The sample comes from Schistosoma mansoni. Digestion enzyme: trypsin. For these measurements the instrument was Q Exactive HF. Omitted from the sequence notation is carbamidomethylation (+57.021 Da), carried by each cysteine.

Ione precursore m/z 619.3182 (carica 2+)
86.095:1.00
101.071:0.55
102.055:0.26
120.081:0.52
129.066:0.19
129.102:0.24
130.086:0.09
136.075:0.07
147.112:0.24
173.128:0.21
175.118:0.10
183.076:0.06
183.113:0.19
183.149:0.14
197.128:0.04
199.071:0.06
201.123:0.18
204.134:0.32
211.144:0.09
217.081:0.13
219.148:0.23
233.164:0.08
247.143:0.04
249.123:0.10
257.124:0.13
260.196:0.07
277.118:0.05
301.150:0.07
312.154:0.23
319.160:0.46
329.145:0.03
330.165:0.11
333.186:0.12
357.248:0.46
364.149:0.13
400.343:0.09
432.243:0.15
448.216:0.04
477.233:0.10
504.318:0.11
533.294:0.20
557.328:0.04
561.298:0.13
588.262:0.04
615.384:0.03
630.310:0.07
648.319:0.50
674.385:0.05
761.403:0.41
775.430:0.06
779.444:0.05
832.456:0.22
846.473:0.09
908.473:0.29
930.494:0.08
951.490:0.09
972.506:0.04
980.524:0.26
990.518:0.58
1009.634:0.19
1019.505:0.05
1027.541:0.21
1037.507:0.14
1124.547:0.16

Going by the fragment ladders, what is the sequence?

Since the precursor at m/z 619.3182 has charge 2+, its neutral mass is 1236.622 Da.

y ions read from the C-terminal end; the starting point is water plus a proton (19.018):
y1 147.112: +128.094 = K
y2 204.134: +57.022 = G
y3 319.160: +115.026 = a mass that would fit D
y4 432.243: +113.083 = L/I
y5 533.294: +101.051 = T
y6 648.319: +115.025 = D
y7 761.403: +113.084 = L/I
y8 908.473: +147.070 = F
y9 1037.507: +129.034 = E
y10 1124.547: +87.040 = S
What is left from the last y ion to MH+: 113.08 = L/I

From the N-terminus, the b series, with one proton (1.007) as its origin:
b2 201.123: +200.116 = possibly L/I + S, or T + V
b3 330.165: +129.042 = E
b4 477.233: +147.068 = F

The steps fix LSEFLDTL{115.026}GK, where a mass stands for residues that they leave open. L stands for leucine or isoleucine, which have the same mass.

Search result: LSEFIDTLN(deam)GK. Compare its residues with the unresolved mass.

Gap 115.026 -> N(deam) (115.027)
The peptide's calculated mass is 1236.624 Da.

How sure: 99%
Fragment assignments:
* 86.095 = immonium L/I
* 120.081 = immonium F
* 648.319 = y6
* 319.160 = y3
* 761.403 = y7
* 204.134 = y2
* 908.473 = y8
* 102.055 = immonium E
* 129.102 = y1-H2O
* 147.112 = y1
* 312.154 = b3-H2O
* 173.128 = a2
* 533.294 = y5
* 183.113 = b2-H2O
* 201.123 = b2
* 1124.547 = y10
* 432.243 = y4
* 1037.507 = y9
* 217.081 = int SE
* 364.149 = int SEF
* 330.165 = b3
* 249.123 = int EF-CO
* 477.233 = b4
* 130.086 = y1-NH3
* 630.310 = y6-H2O
* 301.150 = y3-H2O
* 199.071 = int SE-H2O
* 277.118 = int EF
* 1019.505 = y9-H2O